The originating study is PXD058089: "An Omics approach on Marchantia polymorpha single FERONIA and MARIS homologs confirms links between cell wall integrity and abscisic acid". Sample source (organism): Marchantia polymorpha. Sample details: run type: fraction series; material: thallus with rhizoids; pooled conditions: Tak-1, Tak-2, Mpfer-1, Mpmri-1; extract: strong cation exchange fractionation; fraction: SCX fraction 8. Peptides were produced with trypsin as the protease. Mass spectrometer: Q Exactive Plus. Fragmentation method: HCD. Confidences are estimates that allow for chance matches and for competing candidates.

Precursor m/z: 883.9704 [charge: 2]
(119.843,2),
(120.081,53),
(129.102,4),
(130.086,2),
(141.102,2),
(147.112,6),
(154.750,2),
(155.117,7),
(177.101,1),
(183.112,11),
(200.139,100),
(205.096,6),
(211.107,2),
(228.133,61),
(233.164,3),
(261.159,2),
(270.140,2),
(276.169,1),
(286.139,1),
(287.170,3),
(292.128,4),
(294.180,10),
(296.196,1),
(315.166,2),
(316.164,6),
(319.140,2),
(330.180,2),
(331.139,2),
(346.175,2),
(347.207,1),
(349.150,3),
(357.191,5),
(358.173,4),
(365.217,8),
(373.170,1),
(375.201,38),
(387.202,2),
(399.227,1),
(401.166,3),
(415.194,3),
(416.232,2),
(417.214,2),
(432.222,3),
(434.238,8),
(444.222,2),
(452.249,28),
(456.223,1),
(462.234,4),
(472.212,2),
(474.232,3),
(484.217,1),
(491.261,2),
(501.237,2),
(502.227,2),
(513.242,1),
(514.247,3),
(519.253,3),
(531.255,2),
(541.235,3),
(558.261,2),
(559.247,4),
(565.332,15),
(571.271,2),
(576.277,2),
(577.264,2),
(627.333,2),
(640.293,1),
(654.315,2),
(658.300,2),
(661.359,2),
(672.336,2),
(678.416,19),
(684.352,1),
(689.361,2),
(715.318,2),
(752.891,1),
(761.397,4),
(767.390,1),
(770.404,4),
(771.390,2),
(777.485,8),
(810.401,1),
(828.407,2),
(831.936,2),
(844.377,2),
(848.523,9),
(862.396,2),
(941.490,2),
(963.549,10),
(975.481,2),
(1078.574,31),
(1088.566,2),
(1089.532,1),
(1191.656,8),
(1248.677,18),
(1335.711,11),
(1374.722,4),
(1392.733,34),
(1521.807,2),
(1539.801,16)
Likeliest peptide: NLFGSGIDDAVLLSAFK (prob. 0.99)
Share of listed intensity explained: 84% | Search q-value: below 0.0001 | Protein: Germin-like protein (AXG93_2884s1120, A0A176WL26) | Residues: 250-266 | Neutral mass: 1765.926 Da | Order not fixed by the main ion series: N1-L2
Fragment annotation: imm(F) (120.081), y(1)-H2O (129.102), y(1)-NH3 (130.086), y(1) (147.112), FG-CO internal (177.101), a(2) (200.139), FG internal (205.096), b(2)-NH3 (211.107), b(2) (228.133), LF-CO internal (233.164), LF internal (261.159), y(2)-H2O (276.169), GID internal (286.139), FGS internal (292.128), y(2) (294.180), GSGI internal (315.166), a(3) (347.207), FGSG internal (349.150), b(3)-H2O (357.191), b(3)-NH3 (358.173), y(3) (365.217), SGID internal (373.170), b(3) (375.201), GIDD internal (401.166), b(4)-NH3 (415.194), b(4) (432.222), y(4)-H2O (434.238), y(4) (452.249), a(5) (491.261), b(5)-NH3 (502.227), b(5) (519.253), b(6)-H2O (558.261), b(6)-NH3 (559.247), y(5) (565.332), b(6) (576.277), b(7)-NH3 (672.336), y(6) (678.416), b(7) (689.361), y(15)-H2O++ (761.397), y(15)++ (770.404), y(7) (777.485), y(8) (848.523), y(9) (963.549), y(10) (1078.574), y(11) (1191.656), y(12) (1248.677), y(13) (1335.711), y(14)-H2O (1374.722), y(14) (1392.733), y(15) (1539.801)